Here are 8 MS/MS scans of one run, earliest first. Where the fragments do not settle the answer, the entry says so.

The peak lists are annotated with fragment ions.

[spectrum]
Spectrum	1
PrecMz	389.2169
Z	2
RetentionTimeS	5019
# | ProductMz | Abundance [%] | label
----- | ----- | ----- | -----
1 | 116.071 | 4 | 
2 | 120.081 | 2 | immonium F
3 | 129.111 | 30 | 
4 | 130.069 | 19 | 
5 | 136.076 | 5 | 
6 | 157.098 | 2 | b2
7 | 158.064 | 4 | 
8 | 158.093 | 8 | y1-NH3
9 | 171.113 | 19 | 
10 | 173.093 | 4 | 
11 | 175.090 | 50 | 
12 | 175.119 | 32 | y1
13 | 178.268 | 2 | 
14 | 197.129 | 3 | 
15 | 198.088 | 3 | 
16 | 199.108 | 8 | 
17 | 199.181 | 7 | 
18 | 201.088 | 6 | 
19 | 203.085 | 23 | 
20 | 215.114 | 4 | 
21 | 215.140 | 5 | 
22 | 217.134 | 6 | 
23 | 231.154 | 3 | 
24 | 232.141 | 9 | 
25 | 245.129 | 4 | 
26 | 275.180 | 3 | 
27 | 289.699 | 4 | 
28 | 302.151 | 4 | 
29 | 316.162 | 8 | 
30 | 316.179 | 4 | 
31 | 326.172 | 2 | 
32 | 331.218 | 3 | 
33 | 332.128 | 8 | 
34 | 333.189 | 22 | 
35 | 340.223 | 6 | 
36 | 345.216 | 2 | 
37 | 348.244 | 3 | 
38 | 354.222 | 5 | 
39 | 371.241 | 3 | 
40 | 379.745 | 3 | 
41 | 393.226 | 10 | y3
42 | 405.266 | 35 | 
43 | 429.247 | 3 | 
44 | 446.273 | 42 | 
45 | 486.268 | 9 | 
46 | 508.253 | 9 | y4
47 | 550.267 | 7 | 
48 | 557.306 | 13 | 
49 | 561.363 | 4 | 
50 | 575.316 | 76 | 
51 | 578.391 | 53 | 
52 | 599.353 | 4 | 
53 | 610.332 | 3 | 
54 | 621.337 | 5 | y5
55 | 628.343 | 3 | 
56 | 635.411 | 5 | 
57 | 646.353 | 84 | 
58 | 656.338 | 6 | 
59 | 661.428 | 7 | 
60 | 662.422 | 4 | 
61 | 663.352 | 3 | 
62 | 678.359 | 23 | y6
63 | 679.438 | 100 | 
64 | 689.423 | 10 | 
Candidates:
  VGLDFAR (prob. 0.90)

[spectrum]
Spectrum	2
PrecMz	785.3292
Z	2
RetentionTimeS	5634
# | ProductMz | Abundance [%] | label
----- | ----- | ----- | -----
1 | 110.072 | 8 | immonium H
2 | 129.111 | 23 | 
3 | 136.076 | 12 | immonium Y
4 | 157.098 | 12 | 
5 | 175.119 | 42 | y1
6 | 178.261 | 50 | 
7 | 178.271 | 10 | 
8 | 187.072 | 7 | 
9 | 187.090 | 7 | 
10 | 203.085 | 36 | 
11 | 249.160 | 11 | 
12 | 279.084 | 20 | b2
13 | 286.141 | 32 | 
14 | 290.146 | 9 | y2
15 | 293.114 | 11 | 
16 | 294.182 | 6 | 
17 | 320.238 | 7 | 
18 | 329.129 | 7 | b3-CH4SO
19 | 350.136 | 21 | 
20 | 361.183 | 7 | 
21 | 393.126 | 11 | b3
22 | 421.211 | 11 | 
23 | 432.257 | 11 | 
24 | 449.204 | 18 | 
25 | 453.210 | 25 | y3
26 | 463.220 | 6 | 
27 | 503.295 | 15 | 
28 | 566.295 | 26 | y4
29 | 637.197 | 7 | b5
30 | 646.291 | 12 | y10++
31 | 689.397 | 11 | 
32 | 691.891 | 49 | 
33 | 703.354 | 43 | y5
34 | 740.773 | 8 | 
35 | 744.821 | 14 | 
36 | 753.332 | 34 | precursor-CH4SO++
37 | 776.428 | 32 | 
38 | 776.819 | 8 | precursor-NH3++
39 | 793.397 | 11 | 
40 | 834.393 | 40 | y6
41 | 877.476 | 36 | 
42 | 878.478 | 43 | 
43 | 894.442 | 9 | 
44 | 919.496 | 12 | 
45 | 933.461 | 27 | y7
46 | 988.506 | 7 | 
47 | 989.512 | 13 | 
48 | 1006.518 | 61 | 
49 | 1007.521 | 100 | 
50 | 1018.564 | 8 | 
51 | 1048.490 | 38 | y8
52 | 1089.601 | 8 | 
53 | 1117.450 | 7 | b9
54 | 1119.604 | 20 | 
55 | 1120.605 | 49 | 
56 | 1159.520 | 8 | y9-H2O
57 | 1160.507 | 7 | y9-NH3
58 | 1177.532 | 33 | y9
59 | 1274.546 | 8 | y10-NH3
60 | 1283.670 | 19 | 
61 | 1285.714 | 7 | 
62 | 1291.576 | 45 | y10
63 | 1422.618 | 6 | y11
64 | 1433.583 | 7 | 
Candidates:
  M[+15.9949]MNEDVMHLYDR (prob. 0.75)
  MM[+15.9949]NEDVMHLYDR (prob. 0.20)
These differ only in where the modification sits.
Another precursor seems to contribute: VGEYIETSSVAGTVR (2+), giving b2 157.098, b3 286.141, y4 432.257, b4 449.204, y5 503.295, y7 689.397, y8 776.428, y9 877.476, y10 1006.518, y11 1119.604

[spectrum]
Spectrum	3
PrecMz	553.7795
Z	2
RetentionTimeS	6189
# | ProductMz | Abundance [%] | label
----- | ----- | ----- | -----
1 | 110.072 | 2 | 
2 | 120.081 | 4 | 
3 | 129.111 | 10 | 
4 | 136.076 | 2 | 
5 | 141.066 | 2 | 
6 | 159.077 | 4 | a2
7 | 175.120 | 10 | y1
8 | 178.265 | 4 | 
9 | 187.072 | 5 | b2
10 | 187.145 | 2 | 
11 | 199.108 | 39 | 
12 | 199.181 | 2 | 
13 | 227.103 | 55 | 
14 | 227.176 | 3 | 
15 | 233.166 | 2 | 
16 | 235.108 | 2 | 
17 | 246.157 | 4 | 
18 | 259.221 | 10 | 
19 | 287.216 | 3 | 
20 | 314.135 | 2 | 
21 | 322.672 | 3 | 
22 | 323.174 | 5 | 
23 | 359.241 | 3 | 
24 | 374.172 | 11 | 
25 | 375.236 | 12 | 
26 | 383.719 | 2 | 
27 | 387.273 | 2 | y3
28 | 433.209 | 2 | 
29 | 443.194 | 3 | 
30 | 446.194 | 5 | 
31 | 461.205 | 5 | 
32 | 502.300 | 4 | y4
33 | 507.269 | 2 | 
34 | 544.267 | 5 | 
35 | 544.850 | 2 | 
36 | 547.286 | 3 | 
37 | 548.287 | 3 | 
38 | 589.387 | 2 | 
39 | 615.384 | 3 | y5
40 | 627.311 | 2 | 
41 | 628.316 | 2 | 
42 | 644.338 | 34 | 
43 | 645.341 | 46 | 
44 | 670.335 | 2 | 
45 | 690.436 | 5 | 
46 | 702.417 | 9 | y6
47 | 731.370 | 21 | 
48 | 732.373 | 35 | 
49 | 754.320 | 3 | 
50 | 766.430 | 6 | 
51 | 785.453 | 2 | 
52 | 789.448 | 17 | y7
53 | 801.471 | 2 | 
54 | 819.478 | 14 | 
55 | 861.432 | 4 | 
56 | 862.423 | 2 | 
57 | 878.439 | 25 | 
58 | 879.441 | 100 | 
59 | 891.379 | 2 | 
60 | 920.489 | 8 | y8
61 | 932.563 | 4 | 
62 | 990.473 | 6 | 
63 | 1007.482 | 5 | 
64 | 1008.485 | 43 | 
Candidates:
  GEMSSLDVLR (prob. 0.90)

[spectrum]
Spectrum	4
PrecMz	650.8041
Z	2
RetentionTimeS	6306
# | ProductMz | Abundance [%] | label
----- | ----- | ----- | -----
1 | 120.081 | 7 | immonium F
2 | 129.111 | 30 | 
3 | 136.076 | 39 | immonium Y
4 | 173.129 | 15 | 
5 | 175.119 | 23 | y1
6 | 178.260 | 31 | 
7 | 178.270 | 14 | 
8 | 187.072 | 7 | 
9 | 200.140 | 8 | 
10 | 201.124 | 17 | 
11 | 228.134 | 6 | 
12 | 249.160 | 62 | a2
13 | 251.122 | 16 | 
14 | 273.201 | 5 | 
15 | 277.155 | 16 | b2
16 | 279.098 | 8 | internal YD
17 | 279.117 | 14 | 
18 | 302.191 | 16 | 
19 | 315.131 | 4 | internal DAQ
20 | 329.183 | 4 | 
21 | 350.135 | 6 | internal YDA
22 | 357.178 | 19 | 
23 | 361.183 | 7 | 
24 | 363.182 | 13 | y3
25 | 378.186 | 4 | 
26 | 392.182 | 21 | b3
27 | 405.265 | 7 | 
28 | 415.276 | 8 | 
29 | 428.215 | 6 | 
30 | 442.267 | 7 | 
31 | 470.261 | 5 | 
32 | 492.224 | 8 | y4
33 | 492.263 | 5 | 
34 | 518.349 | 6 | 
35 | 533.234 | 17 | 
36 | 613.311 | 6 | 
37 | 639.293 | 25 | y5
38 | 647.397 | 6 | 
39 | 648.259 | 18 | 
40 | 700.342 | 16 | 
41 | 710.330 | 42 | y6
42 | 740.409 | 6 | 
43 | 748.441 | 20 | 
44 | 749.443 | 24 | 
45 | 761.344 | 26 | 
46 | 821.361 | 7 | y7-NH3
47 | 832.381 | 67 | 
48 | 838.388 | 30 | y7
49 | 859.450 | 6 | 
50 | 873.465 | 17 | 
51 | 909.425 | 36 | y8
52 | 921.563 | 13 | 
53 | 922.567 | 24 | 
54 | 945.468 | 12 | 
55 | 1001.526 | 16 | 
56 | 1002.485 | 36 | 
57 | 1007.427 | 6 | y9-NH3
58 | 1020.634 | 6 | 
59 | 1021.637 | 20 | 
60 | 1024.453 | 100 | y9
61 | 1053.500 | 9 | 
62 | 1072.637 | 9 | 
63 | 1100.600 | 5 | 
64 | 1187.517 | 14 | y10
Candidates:
  LYDAQAFEGMR (prob. 0.99)
Another precursor seems to contribute: ADIGIALDGDADR (2+), giving b2 187.072, b4 357.178, y3 361.183, b5 470.261, y5 533.234, y6 648.259, y7 761.344, y8 832.381, y9 945.468, y10 1002.485

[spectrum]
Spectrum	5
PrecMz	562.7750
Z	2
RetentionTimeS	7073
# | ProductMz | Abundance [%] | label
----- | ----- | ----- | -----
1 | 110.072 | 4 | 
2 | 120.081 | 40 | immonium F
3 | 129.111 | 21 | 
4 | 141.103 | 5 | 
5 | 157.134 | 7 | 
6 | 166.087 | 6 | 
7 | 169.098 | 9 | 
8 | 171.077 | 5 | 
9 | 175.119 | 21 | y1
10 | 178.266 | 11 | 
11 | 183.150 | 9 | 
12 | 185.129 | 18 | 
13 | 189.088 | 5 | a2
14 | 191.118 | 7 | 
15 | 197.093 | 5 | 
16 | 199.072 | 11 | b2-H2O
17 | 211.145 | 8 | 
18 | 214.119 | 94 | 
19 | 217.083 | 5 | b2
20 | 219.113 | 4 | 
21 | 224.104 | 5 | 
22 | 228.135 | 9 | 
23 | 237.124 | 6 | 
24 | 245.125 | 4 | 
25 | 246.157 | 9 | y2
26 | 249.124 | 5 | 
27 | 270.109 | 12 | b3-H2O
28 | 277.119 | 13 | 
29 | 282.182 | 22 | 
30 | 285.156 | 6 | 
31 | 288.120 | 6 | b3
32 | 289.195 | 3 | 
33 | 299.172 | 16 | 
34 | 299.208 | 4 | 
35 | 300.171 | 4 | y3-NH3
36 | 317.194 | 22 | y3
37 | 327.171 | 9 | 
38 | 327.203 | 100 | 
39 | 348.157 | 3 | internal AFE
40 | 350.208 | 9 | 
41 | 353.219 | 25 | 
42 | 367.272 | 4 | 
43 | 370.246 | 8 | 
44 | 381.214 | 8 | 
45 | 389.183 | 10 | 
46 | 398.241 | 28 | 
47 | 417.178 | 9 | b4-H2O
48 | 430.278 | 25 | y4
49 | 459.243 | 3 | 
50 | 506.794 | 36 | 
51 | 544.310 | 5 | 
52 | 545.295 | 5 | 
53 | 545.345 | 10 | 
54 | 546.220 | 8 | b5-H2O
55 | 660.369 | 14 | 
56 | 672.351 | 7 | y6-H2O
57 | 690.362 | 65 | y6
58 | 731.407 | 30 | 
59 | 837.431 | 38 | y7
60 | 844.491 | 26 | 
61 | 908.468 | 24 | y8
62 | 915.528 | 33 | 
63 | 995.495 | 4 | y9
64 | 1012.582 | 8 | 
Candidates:
  ESAFEMLAAR (prob. 0.99)

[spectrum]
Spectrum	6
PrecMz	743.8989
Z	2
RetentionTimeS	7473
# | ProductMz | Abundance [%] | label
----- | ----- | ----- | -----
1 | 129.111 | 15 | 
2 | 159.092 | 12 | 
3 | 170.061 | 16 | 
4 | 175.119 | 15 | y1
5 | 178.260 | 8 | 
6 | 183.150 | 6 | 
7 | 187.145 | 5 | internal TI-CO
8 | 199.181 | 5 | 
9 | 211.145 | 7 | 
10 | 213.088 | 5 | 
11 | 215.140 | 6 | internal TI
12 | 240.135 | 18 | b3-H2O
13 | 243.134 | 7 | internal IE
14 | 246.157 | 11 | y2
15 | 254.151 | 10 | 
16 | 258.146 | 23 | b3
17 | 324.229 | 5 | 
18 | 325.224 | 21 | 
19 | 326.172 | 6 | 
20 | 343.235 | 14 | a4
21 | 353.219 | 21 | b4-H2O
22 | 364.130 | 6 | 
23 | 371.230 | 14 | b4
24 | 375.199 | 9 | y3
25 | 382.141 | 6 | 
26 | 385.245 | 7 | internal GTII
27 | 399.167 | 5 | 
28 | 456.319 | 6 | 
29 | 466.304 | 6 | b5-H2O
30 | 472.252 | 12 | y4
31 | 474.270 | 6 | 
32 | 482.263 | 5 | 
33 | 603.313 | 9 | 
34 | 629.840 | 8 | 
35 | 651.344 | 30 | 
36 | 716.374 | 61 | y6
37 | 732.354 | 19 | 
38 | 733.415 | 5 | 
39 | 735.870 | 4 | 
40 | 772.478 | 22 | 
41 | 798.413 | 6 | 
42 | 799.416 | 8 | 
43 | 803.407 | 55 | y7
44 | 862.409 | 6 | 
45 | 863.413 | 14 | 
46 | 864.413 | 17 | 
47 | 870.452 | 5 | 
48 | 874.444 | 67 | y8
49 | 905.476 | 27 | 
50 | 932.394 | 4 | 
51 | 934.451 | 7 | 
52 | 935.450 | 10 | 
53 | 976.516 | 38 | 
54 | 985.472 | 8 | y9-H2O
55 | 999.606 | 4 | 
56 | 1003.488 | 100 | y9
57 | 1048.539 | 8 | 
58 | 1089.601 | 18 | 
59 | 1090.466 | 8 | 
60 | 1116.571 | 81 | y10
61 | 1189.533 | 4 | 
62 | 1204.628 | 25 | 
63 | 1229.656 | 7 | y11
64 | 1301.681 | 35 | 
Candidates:
  VGTIIEASPFPEAR (prob. 0.99)

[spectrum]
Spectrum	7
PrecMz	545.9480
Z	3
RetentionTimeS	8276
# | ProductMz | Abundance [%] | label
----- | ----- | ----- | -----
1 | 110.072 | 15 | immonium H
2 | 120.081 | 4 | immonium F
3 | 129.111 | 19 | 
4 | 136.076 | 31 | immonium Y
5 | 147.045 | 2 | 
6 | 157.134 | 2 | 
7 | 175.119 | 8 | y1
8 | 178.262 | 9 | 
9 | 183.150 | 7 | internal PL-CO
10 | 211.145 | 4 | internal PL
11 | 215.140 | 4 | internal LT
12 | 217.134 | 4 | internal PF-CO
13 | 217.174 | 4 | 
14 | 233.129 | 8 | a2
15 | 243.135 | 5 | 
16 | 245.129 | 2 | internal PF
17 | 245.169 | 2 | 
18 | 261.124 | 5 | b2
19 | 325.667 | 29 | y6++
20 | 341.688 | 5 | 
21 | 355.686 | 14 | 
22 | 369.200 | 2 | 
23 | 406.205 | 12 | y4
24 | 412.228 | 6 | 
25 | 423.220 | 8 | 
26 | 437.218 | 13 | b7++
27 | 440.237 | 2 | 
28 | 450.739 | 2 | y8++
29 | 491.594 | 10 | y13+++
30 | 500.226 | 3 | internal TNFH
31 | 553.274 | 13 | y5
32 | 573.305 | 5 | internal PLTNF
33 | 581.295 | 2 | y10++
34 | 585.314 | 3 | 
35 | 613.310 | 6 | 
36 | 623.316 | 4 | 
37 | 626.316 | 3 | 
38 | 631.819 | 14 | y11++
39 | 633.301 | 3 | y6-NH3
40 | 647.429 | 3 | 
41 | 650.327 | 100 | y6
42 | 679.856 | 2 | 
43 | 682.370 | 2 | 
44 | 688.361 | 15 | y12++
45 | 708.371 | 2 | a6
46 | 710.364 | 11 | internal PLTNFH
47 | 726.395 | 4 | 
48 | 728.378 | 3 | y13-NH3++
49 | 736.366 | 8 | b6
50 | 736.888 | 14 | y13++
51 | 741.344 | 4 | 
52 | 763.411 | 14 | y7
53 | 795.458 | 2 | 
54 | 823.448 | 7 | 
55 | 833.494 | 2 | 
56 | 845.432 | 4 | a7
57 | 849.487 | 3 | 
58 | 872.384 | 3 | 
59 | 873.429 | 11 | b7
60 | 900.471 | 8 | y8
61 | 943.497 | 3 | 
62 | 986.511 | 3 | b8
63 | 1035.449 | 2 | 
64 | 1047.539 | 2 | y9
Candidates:
  YPLTNFHLPFGSSR (prob. 0.99)

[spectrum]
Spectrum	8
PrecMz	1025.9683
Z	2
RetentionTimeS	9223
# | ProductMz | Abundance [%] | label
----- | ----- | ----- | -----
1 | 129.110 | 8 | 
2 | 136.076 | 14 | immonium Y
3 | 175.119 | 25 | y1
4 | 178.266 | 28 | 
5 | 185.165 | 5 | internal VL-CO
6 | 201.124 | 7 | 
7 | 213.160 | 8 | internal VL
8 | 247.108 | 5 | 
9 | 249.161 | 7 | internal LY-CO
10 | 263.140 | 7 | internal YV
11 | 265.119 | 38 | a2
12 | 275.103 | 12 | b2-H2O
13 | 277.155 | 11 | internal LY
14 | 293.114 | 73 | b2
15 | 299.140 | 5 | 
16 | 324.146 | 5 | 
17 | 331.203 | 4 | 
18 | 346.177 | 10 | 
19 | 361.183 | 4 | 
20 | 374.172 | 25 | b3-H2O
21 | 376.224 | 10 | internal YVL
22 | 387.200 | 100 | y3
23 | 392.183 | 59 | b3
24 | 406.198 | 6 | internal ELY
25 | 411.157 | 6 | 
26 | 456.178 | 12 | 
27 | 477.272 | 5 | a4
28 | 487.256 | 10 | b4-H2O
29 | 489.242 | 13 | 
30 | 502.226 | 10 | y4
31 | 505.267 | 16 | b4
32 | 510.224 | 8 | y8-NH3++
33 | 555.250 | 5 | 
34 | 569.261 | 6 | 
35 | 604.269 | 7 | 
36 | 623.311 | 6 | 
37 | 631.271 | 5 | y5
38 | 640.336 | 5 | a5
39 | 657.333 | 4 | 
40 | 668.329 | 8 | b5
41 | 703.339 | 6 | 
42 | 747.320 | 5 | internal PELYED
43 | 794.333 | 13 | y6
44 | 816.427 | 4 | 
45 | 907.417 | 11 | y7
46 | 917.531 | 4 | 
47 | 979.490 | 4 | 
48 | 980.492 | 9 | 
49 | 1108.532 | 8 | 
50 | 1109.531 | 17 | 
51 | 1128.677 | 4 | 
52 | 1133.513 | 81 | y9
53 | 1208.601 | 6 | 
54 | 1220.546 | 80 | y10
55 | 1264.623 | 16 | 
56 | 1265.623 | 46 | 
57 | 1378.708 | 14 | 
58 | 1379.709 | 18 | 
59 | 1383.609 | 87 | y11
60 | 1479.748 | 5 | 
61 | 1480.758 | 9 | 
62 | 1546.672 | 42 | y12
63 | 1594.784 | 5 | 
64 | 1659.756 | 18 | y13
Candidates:
  EYVLYYSPELYEDPDR (prob. 0.99)
Another precursor seems to contribute: DLNNNTIGVEYLVDQGER (2+), giving y3 361.183, y4 489.242, y5 604.269, y6 703.339, y7 816.427, y8 979.490, y9 1108.532, y11 1264.623

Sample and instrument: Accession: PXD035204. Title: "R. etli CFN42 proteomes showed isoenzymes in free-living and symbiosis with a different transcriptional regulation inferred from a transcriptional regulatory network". Taxonomy: Rhizobium etli CFN 42. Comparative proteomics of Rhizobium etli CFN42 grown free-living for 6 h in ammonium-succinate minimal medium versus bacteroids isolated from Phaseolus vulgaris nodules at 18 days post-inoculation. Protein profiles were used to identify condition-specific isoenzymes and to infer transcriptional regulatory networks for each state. Cleaved with trypsin. Measured on LTQ (HCD).